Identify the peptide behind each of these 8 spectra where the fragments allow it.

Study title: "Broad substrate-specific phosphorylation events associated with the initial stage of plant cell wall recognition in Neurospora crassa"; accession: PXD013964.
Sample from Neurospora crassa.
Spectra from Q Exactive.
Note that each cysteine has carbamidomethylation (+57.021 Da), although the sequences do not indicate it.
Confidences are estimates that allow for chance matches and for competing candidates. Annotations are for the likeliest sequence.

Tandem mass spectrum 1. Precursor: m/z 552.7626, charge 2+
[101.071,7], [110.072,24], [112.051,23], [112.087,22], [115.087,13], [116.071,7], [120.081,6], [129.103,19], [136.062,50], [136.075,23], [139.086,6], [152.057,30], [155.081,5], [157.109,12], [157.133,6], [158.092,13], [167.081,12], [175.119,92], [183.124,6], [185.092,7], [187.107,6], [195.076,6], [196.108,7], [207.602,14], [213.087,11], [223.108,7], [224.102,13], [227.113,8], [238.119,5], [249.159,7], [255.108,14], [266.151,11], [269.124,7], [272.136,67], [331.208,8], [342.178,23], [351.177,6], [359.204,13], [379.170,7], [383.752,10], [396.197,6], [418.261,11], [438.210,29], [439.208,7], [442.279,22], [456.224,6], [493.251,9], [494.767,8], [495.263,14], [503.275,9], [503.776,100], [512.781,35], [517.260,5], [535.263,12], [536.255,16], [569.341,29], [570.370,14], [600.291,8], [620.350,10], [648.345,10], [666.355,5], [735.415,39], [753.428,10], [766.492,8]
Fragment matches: y1 (175.119), y3 (359.204), y5 (569.341), b2 (272.136), y1-18 (157.109), y1-17 (158.092), y3-17 (342.178), y7-98 (735.415), b2-17 (255.108), b3-18 (351.177), b4-98 (438.210), b5-98 (535.263), b6-98 (648.345), p-98^2 (503.776), PS-18 internal (167.081), PS internal (185.092), DP internal (213.087), imm R-17 (112.087), b4-98 isotope (439.208)
Sequence: RDPS[Phospho]PLPSR
Chance of being right: 0.99
Molecular formula: C43H74N15O17P; Theoretical neutral mass: 1103.5125 Da; Precursor error: -1.7 ppm; Measured neutral mass: 1103.511 Da

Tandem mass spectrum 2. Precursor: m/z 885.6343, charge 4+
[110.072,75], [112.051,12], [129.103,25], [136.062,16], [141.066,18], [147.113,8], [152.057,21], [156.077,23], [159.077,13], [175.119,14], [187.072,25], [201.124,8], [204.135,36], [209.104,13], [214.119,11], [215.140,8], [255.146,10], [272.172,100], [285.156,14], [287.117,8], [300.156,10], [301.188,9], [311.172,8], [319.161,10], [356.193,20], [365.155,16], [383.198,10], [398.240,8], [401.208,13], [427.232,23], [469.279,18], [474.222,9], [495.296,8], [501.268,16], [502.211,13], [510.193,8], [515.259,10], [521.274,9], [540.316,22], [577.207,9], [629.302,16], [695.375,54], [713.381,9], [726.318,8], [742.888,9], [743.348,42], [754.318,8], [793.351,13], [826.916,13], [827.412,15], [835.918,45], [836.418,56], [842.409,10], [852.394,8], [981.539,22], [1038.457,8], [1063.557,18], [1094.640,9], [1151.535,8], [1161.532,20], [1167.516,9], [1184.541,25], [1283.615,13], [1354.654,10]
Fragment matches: no ion series assigned
Sequence: none found
Measured neutral mass: 3538.508 Da

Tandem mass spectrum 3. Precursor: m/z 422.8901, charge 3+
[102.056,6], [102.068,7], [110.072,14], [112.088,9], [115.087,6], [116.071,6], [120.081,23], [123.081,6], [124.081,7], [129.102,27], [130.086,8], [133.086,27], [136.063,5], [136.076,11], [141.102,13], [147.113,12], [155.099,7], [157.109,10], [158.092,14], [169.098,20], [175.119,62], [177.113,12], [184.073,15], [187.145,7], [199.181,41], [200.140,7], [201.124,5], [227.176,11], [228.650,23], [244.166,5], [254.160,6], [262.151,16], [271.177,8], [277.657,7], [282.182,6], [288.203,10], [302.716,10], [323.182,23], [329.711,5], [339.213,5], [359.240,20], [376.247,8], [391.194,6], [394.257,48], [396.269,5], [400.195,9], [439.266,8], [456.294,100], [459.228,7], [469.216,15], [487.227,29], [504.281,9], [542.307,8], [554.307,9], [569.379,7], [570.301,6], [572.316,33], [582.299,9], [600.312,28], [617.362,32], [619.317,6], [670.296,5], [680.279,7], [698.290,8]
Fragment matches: y1 (175.119), y2 (288.203), y3 (359.240), y4 (456.294), y4^2 (228.650), y5 (569.379), b6 (698.290), y1-18 (157.109), y1-17 (158.092), y2-17 (271.177), y4-17 (439.266), y7-18^2 (376.247), b4-98 (400.195), b5-98 (487.227), b6-98 (600.312), b6-18 (680.279), a6 (670.296), LPA internal (282.182), imm R-17 (112.088)
Sequence: RSSS[Phospho]SLLPALR
Chance of being right: 0.35
Close rivals: RS[Phospho]SSSLLPALR (0.25); RSS[Phospho]SSLLPALR (0.20); RSSSS[Phospho]LLPALR (0.20)
Positional isomers that this scan does not fully resolve.
Measured neutral mass: 1265.648 Da

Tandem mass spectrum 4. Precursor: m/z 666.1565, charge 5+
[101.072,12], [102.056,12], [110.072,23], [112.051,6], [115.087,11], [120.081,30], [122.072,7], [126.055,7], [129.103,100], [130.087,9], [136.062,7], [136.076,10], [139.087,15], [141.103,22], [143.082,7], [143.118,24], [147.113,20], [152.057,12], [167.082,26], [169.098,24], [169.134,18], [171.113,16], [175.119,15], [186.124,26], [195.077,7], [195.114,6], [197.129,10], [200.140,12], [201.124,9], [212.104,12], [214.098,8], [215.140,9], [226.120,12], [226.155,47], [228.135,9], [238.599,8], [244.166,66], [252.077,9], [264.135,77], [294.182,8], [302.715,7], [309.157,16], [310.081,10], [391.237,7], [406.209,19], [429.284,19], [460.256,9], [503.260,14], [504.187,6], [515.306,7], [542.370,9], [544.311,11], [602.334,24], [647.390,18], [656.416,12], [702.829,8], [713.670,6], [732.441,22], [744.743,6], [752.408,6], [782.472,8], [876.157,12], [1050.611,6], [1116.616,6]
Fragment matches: no ion series assigned
Sequence: unidentified
Measured neutral mass: 3325.746 Da

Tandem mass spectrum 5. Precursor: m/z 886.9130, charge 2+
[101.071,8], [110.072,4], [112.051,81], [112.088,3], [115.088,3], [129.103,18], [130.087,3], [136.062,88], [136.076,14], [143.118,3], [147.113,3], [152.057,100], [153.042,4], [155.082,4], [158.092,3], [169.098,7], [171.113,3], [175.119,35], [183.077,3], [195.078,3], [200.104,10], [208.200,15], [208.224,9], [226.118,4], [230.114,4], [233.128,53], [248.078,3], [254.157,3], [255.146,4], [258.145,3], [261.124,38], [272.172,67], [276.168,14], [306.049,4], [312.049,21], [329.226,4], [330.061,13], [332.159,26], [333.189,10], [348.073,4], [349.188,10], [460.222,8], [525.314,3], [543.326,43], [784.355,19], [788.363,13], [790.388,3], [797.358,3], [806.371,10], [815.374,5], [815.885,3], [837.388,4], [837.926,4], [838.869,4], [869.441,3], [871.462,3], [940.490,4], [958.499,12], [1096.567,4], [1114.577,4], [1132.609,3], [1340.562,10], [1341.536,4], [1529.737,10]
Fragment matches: y1 (175.119), y2 (276.168), y3 (333.189), y5 (543.326), y12 (1132.609), b2 (261.124), b3 (332.159), b4 (460.222), y1-17 (158.092), y5-18 (525.314), y9-18 (871.462), y10-18 (958.499), y12-18 (1114.577), a2 (233.128), p-98^2 (837.926), imm Q (101.071), imm R-17 (112.088), imm Y (136.076)
Sequence: PYAQT[Phospho]GVSGTSTPIGTR
Chance of being right: 0.75
Close rivals: PYAQTGVS[Phospho]GTSTPIGTR (0.10); PYAQTGVSGTST[Phospho]PIGTR (0.05)
Positional isomers that this scan does not fully resolve.
Measured neutral mass: 1771.811 Da

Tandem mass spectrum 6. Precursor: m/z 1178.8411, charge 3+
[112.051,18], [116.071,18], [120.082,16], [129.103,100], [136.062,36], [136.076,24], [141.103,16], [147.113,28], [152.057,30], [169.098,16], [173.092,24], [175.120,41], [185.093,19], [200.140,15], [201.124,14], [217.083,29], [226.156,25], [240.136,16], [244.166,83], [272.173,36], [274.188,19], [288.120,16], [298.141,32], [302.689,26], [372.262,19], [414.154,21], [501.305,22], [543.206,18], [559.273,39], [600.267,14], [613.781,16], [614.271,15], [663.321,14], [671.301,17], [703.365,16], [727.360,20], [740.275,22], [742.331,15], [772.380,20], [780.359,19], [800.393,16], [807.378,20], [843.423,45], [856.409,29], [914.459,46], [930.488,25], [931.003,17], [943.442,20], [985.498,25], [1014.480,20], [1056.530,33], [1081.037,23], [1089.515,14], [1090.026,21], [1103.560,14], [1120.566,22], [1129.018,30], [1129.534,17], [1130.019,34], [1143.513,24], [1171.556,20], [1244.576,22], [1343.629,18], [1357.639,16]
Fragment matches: no ion series assigned
Sequence: no peptide assigned
Measured neutral mass: 3533.501 Da

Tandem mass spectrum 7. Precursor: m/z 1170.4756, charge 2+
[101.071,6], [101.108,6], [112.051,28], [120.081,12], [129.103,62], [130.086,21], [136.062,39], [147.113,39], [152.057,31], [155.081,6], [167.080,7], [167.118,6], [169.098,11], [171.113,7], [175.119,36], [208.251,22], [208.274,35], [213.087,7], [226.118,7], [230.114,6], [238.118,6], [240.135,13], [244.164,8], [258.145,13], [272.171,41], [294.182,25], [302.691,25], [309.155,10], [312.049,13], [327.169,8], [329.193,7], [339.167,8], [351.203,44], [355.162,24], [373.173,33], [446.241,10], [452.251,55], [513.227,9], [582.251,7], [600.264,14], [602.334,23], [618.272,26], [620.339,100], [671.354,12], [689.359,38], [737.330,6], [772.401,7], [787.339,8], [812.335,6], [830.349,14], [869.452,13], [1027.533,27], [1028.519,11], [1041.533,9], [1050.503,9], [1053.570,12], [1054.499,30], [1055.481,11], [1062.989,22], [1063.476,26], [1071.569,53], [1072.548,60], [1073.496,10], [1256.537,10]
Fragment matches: no ion series assigned
Sequence: no confident match
Measured neutral mass: 2338.937 Da

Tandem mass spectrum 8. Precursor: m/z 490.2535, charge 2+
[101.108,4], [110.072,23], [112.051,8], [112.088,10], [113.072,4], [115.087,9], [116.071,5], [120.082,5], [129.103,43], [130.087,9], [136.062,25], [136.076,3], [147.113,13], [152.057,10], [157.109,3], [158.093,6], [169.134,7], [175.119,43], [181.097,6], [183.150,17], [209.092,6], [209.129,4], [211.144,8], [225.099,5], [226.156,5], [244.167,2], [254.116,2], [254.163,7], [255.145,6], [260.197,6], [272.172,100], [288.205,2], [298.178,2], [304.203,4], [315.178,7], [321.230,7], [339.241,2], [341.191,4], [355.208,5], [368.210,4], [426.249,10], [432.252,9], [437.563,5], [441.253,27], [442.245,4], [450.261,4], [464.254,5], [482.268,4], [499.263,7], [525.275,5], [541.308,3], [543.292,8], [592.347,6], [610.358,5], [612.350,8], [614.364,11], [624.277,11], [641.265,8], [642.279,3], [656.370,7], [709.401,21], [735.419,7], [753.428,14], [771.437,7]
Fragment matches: y1 (175.119), y2 (272.172), y5 (641.265), b2 (226.156), b3 (339.241), y1-18 (157.109), y1-17 (158.093), y2-18 (254.163), y2-17 (255.145), y3-98 (355.208), y5-98 (543.292), y6-98 (656.370), y7-98 (753.428), b2-17 (209.129), b3-18 (321.230), b6-98 (610.358), a1 (101.108), PLS internal (298.178), imm R-17 (112.088), y5 isotope (642.279)
Sequence: KPLSTT[Phospho]PR
Chance of being right: 0.85
Close rivals: KPLS[Phospho]TTPR (0.10)
Positional isomers that this scan does not fully resolve.
Molecular formula: C39H71N12O15P; Theoretical neutral mass: 978.4899 Da; Precursor error: +2.6 ppm; Measured neutral mass: 978.492 Da